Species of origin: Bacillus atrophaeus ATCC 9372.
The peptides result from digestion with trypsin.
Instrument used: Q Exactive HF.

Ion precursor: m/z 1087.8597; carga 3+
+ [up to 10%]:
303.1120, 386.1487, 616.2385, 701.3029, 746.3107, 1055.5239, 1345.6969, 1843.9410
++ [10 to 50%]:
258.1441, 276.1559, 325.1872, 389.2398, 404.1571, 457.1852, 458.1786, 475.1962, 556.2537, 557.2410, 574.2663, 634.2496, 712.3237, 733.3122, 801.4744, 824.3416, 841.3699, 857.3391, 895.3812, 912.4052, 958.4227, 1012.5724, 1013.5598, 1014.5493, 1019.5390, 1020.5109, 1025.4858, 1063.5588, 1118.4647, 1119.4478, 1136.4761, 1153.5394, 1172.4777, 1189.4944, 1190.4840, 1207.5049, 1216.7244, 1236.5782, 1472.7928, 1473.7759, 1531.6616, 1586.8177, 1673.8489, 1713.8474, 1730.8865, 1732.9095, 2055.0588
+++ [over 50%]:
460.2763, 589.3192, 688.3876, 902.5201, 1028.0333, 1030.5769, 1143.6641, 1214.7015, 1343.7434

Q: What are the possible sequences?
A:
* GMNTAVGDEGGFAPNLGSNEEALQTIVEAIEK: 99%

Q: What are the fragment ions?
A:
902.52	y8
1030.58	y9
688.39	y6
1214.70	y11
1028.03	y19 2+
1143.66	y10
589.32	y5
1343.74	y12
460.28	y4
1730.89	y16
801.47	y7
556.25	b6-H2O
1190.48	b13-NH3
1207.50	b13
557.24	b6-NH3
457.19	b5-H2O
276.16	y2
258.14	y2-H2O
389.24	y3
475.20	b5
1189.49	b13-H2O
574.27	b6
1013.56	y9-NH3
1063.56	y20 2+
325.19	internal-PNL
2055.06	y19
1118.46	b12-H2O
1472.79	y13
1586.82	y14
1136.48	b12
404.16	b4
1673.85	y15
1119.45	b12-NH3
1012.57	y9-H2O
1713.85	y16-NH3
857.34	b9-H2O
746.31	b8
303.11	b3
386.15	b4-H2O

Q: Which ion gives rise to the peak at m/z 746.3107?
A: The ion b8 accounts for m/z 746.3107: the first 8 residues (GMNTAVGD), charge 1+.

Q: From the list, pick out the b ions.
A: b3, b4, b5, b6, b8, b12 and b13.